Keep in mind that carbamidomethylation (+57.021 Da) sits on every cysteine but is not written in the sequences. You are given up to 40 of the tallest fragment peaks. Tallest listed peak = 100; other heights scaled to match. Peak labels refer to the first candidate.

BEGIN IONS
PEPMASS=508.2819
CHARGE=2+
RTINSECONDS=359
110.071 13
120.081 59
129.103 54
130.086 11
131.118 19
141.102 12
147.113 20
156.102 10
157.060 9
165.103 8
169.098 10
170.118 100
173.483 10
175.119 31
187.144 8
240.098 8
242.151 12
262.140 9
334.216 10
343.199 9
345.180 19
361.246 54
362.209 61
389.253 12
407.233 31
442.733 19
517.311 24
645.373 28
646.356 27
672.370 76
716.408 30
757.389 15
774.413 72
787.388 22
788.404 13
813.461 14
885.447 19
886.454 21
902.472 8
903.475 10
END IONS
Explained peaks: y1 +R = 175.119 | y2 +K[+86.0368] = 389.253 | y3 +Q = 517.311 | y4 +E = 646.356 | y5 +Q = 774.413 | y6 +Q = 902.472 | b2 +IQ = 242.151 | y5-NH3 = 757.389 | y6-NH3 = 885.447 | y6-H2O 2+ = 442.733 | y6-NH3 iso1 = 886.454
Likeliest peptide: IQQEQK[+86.0368]R (strong); LQQEQK[+86.0368]R (very weak)
The I/L forms fit the peaks equally well.
PTMs: hydroxyisobutyrylation on K6 | Matched intensity: 26% | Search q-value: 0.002 | Neutral mass: 1014.549 Da

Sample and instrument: The specimen is from Mus musculus. Digestion was done with trypsin. How were the spectra acquired? On Q Exactive Plus, using HCD.